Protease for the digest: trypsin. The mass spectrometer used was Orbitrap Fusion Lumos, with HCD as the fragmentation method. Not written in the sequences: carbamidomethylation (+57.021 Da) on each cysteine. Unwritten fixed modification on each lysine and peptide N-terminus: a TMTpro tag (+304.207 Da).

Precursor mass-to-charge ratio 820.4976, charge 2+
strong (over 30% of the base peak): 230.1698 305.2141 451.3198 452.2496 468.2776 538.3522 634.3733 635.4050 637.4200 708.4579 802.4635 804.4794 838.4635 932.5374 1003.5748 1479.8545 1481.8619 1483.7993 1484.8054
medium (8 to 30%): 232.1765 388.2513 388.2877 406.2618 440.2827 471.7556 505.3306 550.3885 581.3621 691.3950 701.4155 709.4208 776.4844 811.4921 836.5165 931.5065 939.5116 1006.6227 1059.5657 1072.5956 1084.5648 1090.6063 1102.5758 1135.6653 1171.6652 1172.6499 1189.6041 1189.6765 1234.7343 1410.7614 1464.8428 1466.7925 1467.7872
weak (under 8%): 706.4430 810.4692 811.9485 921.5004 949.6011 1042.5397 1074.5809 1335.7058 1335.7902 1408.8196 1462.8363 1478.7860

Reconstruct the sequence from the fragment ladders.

The 2+ precursor ion, m/z 820.4976, has neutral mass 1638.981 Da.

Starting from water plus a proton (19.018), the y series reads from the C-terminus:
y1 451.3198: +432.3020 = K(+304.21)
y2 550.3885: +99.0687 = V
y3 637.4200: +87.0315 = S
y4 708.4579: +71.0379 = A
y5 836.5165: +128.0586 = Q
y6 949.6011: +113.0846 = L/I
y7 1006.6227: +57.0216 = G
y8 1135.6653: +129.0426 = E
y9 1234.7343: +99.0690 = V
Remaining mass between the last y ion and MH+: 405.25 = T with the terminal +304.21

b ladder from the N-terminus, baseline proton = 1.007:
b1 406.2618: +405.2545 = T with the terminal +304.21
b2 505.3306: +99.0688 = V
b3 634.3733: +129.0427 = E
b4 691.3950: +57.0217 = G
b5 804.4794: +113.0844 = L/I
b6 932.5374: +128.0580 = Q
b7 1003.5748: +71.0374 = A
b8 1090.6063: +87.0315 = S
b9 1189.6765: +99.0702 = V
From the last b ion up to MH+ less water: 432.30 = K(+304.21)

The matching sequence is TVEGIQASVK, which has a calculated mass of 1638.980 Da. The ladders do not distinguish L from I.

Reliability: 0.99
What each peak is:
451.3198,y(1)
550.3885,y(2)
637.4200,y(3)
708.4579,y(4)
836.5165,y(5)
949.6011,y(6)
1006.6227,y(7)
1135.6653,y(8)
1234.7343,y(9)
406.2618,b(1)
505.3306,b(2)
634.3733,b(3)
691.3950,b(4)
804.4794,b(5)
932.5374,b(6)
1003.5748,b(7)
1090.6063,b(8)
1189.6765,b(9)
1072.5956,b(8)-H2O
1171.6652,b(9)-H2O
1172.6499,b(9)-NH3
776.4844,a(5)
811.4921,precursor-H2O²⁺
305.2141,whole tag